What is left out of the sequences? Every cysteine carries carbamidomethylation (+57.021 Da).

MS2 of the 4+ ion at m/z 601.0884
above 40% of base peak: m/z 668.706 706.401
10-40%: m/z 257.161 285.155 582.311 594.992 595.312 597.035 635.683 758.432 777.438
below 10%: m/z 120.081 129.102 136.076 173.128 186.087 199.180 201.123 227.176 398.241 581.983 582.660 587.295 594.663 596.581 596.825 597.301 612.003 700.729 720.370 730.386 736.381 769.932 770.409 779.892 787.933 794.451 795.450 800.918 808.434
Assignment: AGGVLVASHLQSFLEVSYRVLR, 90%
Mods: none
Elemental formula: C109H177N31O30
Error: -1.4 ppm
Backbone bonds with an ion: 7 of 21
Neutral mass: 2400.324 Da
Stretches of unproven order: S8-R22
Assigned peaks: imm. F = 120.081, imm. Y = 136.076, b3 = 186.087, a4 = 257.161, b4 = 285.155, b5 = 398.241, p-H2O(4+) = 596.581, y15(3+) = 612.003, y16(3+) = 635.683, y17(3+) = 668.706, y18(3+) = 706.401, y20(3+) = 758.432, y21(3+) = 777.438

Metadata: Sample details: run type: standard. Fragmentation was carried out by HCD. These are synthetic peptides, not a digest.